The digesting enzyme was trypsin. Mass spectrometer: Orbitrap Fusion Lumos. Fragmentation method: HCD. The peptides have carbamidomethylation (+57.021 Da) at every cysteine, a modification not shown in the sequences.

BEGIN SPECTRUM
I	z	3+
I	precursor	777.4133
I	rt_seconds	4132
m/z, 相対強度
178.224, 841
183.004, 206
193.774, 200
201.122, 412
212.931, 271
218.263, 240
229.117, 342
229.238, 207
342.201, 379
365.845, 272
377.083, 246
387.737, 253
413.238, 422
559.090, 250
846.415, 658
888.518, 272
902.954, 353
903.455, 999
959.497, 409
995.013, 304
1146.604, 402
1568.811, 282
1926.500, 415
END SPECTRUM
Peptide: unidentified